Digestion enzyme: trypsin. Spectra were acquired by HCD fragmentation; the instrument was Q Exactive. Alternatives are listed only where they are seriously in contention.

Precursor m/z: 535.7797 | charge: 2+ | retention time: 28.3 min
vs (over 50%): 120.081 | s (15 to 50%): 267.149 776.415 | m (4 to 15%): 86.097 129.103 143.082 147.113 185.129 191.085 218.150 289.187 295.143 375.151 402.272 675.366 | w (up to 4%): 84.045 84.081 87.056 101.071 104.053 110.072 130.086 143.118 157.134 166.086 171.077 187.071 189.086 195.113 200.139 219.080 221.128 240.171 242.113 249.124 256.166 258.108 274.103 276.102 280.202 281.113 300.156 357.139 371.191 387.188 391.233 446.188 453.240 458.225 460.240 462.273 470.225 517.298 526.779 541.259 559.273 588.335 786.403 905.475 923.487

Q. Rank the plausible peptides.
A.
* FFTSADIAAK | almost certain

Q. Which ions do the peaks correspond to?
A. 147.11 (y1), 218.15 (y2), 289.19 (y3), 402.27 (y4), 517.30 (y5), 588.34 (y6), 675.37 (y7), 776.42 (y8), 923.49 (y9), 295.14 (b2), 129.10 (y1-H2O), 130.09 (y1-NH3), 200.14 (y2-H2O), 905.48 (y9-H2O), 453.24 (y9-H2O^2), 267.15 (a2), 526.78 (parent-H2O^2), 143.08 (AA internal), 157.13 (IA-CO internal), 171.08 (TS-H2O internal), 185.13 (IA internal), 187.07 (AD internal), 189.09 (TS internal), 221.13 (FT-CO internal), 249.12 (FT internal), 256.17 (IAA internal), 274.10 (SAD internal), 300.16 (ADI internal), 371.19 (ADIA internal), 375.15 (TSAD internal), 387.19 (SADI internal), 84.08 (imm(K-NH3)), 86.10 (imm(L/I)), 120.08 (imm(F))

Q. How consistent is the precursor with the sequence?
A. The calculated m/z equals 535.7795; accordingly, the error equals +0.4 ppm.